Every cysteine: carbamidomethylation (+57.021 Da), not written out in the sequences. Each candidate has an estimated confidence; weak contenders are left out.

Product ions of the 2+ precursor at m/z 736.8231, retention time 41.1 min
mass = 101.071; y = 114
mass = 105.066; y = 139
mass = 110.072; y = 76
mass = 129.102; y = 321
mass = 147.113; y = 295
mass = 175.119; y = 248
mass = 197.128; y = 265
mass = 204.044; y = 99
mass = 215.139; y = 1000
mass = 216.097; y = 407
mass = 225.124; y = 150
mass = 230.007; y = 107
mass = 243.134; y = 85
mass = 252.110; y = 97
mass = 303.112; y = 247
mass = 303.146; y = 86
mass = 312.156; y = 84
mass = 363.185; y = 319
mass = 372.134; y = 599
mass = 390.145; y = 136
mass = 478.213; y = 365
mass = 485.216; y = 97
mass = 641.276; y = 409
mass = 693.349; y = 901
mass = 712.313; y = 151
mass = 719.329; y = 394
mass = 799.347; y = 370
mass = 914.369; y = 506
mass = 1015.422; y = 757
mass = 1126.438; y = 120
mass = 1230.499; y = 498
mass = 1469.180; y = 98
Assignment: ELSQTDSAYDSEK
Posterior probability: 99%
Close rivals: none
Mods: none
Chemical formula: C60H93N15O28
Calculated monoisotopic mass: 1471.6314 Da
Matched intensity: 62%
Cleavages seen: 9 of 12
Neutral mass: 1471.632 Da
Order not fixed by the main ion series: E1-L2, S3-Q4, S11-E12
What each peak is: 215.139 (a2), 1015.422 (y9), 914.369 (y8), 1230.499 (y11), 641.276 (y5), 216.097 (int. SQ), 799.347 (y7), 478.213 (y4), 129.102 (y1-18), 363.185 (y3), 147.113 (y1), 712.313 (y6), 225.124 (b2-18), 1126.438 (y10-17), 101.071 (imm. Q), 243.134 (b2), 312.156 (b3-18)

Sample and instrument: Protein cleavage by trypsin. These spectra were measured on Q Exactive.